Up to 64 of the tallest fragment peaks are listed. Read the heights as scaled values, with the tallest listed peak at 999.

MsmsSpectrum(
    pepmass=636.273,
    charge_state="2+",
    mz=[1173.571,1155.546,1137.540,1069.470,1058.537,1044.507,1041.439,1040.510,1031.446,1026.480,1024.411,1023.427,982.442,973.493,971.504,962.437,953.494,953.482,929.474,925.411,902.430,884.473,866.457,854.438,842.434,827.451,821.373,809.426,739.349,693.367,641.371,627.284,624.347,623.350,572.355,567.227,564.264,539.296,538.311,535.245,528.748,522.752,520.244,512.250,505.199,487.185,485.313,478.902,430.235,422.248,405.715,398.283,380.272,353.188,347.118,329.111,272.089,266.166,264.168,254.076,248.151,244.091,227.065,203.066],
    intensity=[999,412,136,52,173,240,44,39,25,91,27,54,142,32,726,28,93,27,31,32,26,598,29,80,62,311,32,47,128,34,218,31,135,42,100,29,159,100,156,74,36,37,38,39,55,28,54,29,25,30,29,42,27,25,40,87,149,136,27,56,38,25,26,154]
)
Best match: DSSGWS(+79.97)SSK(+4.03)DK(+4.03)
P(correct): 90%
Next best: DSSGWSS(+79.97)SK(+4.03)DK(+4.03) - 10%
Calculated monoisotopic mass: 1270.5318 Da
Intensity explained: 47%
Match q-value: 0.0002
Protein match: ATP-dependent RNA helicase DDX3X (DDX3X, O00571)
Observed mass: 1270.531 Da
Stretches of unproven order: D1-S2, D10-K11
Fragment matches for the first candidate:
mz,ion
971.504,y9-H3PO4
884.473,y8-H3PO4
827.451,y7-H3PO4
641.371,y6-H3PO4
1058.537,y10-H3PO4
203.066,b2
272.089,b3-H2O
982.442,y8
266.166,y2
739.349,y6
572.355,y5
329.111,b4-H2O
535.245,y9²⁺
485.313,y4
1023.427,b10-H3PO4
1069.470,y9
398.283,y3
347.118,b4
248.151,y2-H2O
925.411,y7
380.272,y3-H2O

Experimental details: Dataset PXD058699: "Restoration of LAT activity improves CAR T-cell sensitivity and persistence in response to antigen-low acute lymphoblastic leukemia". Species sampled: Homo sapiens. Proteins were digested with trypsin. The mass spectrometer used for acquisition was Q Exactive HF-X. The software merged each recognised isotope cluster into one peak at charge 1.